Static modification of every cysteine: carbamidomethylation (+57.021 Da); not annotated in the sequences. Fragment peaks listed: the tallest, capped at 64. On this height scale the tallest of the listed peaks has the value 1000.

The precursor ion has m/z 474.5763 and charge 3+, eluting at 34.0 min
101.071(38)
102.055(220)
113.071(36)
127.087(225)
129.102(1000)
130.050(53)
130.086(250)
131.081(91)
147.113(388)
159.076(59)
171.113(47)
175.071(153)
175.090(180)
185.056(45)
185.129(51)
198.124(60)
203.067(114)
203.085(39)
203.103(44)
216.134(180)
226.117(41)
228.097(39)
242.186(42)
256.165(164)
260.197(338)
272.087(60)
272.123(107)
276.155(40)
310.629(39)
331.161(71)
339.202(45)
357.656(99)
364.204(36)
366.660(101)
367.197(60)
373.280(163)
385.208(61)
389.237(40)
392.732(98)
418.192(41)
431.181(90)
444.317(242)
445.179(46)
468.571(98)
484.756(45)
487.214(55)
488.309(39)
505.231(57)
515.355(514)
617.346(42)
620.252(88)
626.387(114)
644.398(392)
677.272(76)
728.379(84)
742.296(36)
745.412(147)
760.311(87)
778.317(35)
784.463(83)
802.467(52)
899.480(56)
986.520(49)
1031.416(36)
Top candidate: SKDSSDGTEAALLK
Reliability: confident, 99%
Error: +1.8 ppm | Matched intensity: 76% | From protein: GST N-terminal domain-containing protein (AXG93_2884s1010, A0A176WL13) | Protein positions: 188-201 | Observed mass: 1420.707 Da | Order taken from the database: S1-K2, S5-D6
Assignments: {"y1-H2O": 129.10, "y5": 515.36, "y6": 644.40, "y1": 147.11, "y2": 260.20, "y1-NH3": 130.09, "y4": 444.32, "immonium E": 102.06, "b2": 216.13, "int. AAL": 256.17, "y3": 373.28, "int. SS": 175.07, "int. DS": 203.07, "y6-H2O": 626.39, "int. EAA": 272.12, "parent-H2O+++": 468.57, "y8-H2O++": 392.73, "int. GT-CO": 131.08, "b6": 620.25, "b8-H2O": 760.31, "y8-H2O": 784.46, "b7": 677.27, "b3": 331.16, "int. EAAL": 385.21, "b2-H2O": 198.12, "int. GT": 159.08, "y9-H2O": 899.48, "b5-H2O": 487.21, "y8": 802.47, "int. AL": 185.13, "y10-H2O": 986.52, "b9-H2O++": 445.18, "int. DS-H2O": 185.06, "y2-H2O": 242.19, "b4": 418.19, "b6++": 310.63, "b8": 778.32}

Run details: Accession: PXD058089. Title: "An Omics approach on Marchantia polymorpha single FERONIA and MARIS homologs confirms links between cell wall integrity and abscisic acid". The biological material was derived from Marchantia polymorpha. Sample details: run type: fraction series; material: thallus with rhizoids; pooled conditions: Tak-1, Tak-2, Mpfer-1, Mpmri-1; extract: strong cation exchange fractionation; fraction: SCX fraction 5. Proteins were proteolysed with trypsin. Acquisition: HCD on Q Exactive Plus.